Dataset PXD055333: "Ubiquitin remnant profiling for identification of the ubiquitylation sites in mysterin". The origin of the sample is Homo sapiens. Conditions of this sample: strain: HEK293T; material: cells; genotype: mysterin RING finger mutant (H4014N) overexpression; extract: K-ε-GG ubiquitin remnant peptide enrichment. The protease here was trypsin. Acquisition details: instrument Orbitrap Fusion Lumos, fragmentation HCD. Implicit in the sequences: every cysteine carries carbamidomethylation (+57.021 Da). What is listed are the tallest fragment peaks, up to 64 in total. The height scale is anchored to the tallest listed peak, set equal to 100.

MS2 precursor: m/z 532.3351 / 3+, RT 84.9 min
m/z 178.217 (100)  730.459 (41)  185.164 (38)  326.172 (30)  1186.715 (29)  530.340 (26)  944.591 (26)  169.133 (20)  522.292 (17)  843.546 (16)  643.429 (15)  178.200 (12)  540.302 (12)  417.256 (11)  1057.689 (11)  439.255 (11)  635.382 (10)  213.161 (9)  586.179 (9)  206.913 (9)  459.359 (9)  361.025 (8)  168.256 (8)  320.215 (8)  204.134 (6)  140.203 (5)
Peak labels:
185.16,a2
213.16,b2
326.17,internal-PVE
417.26,y2
439.26,internal-PVEI
530.34,y3
540.30,internal-PVEIT
643.43,y4
730.46,y5
843.55,y6
944.59,y7
1057.69,y8
1186.72,y9
What it could be:
1. IVPVEITISLLK[+114.0429]R: 0.99
Mods: a diglycine remnant of ubiquitin on K12
Elemental formula: C73H131N19O20
Intensity explained: 55%
Cleavages seen: 9 of 12
Organism: Homo sapiens
Residues the ladder does not order: I1-V2, P3-V4, K12-R13